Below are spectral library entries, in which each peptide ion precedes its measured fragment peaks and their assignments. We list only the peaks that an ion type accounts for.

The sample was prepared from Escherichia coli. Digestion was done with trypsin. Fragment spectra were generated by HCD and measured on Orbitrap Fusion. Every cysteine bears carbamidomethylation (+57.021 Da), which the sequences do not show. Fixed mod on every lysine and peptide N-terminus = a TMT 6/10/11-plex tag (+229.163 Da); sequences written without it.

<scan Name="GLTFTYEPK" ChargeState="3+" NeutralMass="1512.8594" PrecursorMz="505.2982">
<Mz>120.08 136.08 237.17 287.20 372.29 376.28 400.28 433.76 473.33 483.32 501.33 584.37 602.38 620.40 630.39 648.40 721.45 731.43 749.45 765.44 884.51 894.50 912.51</Mz>
<intensity>12 48 25 3 4 38 13 4 100 7 32 9 6 9 4 28 8 32 33 3 4 3 6</intensity>
<annotation>"F immonium" "Y immonium" "y2++" "b1+" "a2+" "y1+" "b2+" "y5++" "y2+" "b3-H2O+" "b3+" "y3-H2O+" "y3+" "a4+" "b4-H2O+" "b4+" "a5+" "b5-H2O+" "b5+" "y4+" "a6+" "b6-H2O+" "b6+"</annotation>
</scan>
How sure: 99%